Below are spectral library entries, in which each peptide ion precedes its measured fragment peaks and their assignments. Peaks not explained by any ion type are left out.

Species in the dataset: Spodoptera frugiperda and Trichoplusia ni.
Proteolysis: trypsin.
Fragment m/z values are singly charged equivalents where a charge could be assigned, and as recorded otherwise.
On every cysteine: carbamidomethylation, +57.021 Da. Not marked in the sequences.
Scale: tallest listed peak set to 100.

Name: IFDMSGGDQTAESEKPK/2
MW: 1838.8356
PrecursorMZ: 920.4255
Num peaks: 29
120.081 45 Imm-F
129.102 37 y1-H2O
147.113 10 y1
219.080 18 internal MS
226.155 15 y2-H2O
233.165 57 a2
244.166 50 y2
247.075 7 internal DM
261.160 26 b2
263.103 18 internal FD
316.095 6 internal DMS-H2O
317.110 7 internal SGGD
334.104 8 internal DMS
372.261 24 y3
376.186 100 b3
501.305 6 y4
588.335 25 y5
717.377 12 y6
788.417 14 y7
889.463 19 y8
1000.500 11 y9-NH3
1017.525 13 y9
1189.568 16 y11
1246.591 45 y12
1315.611 6 y13-H2O
1333.625 52 y13
1464.669 17 y14
1561.685 7 y15-H2O
1579.686 20 y15
ID confidence: high, 98%

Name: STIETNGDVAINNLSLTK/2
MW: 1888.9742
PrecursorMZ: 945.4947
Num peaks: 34
129.102 17 y1-H2O
130.086 10 y1-NH3
147.113 23 y1
161.092 14 a2
171.077 21 b2-H2O
187.144 26 internal TI-CO
189.087 37 b2
215.139 38 internal TI
229.093 11 internal NN
243.134 37 internal IE
248.161 35 y2
284.161 100 b3-H2O
286.140 13 internal DVA
302.171 21 b3
326.172 14 internal TIE-H2O
342.178 14 internal INN
344.182 16 internal TIE
361.245 19 y3
388.147 10 internal TNGD
413.206 14 b4-H2O
431.215 14 b4
448.277 55 y4
514.249 10 b5-H2O
561.361 17 y5
675.406 22 y6
789.446 68 y7
902.532 43 y8
973.567 83 y9
1072.637 33 y10
1187.670 13 y11
1244.683 38 y12
1358.728 30 y13
1442.753 11 y14-NH3
1459.774 29 y14
ID confidence: high, 99%

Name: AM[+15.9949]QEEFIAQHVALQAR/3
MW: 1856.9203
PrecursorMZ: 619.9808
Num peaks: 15
110.072 64 Imm-H
120.081 37 Imm-F
155.081 26 b2-CH4SO
175.119 49 y1
219.080 26 b2
374.214 11 y3
387.150 14 internal QEE
487.298 13 y4
558.336 63 y5
657.404 49 y6
794.461 100 y7
922.516 45 y8
993.559 63 y9
1106.643 21 y10
1253.713 15 y11
ID confidence: high, 99%

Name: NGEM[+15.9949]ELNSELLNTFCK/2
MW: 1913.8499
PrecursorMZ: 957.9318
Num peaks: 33
120.081 15 Imm-F
129.102 11 y1-H2O
130.086 10 y1-NH3
133.043 12 Imm-C(cam)
147.113 16 y1
172.072 44 b2
216.098 9 internal NT
259.075 30 internal EM[+15.9949]-H2O
277.085 65 internal EM[+15.9949]
284.087 21 b3-NH3
289.133 13 y2-H2O
301.114 55 b3
307.143 100 y2
308.106 13 internal FC
334.106 16 internal GEM[+15.9949]
390.169 16 internal M[+15.9949]EL
431.122 19 b4-NH3
444.208 11 internal ELNS
448.150 18 b4
454.212 44 y3
555.259 43 y4
560.165 12 b5-NH3
577.190 13 b5
652.273 15 y5-NH3
669.302 58 y5
782.385 39 y6
895.469 26 y7
1024.512 15 y8
1111.544 29 y9
1208.563 15 y10-NH3
1225.587 37 y10
1338.671 16 y11
1467.713 8 y12
ID confidence: high, 99%

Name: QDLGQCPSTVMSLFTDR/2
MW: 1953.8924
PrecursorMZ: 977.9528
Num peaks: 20
120.081 8 Imm-F
175.119 28 y1
186.087 11 internal GQ
226.082 10 b2-H2O
244.093 23 b2
299.171 10 internal LGQ
340.148 21 b3-NH3
357.176 14 b3
391.192 9 y3
397.171 11 b4-NH3
414.198 13 b4
525.231 8 b5-NH3
538.262 11 y4
738.379 14 y6
869.419 22 y7
1069.535 8 y9
1156.569 9 y10
1253.619 100 y11
1413.649 34 y12
1598.730 15 y14
ID confidence: high, 99%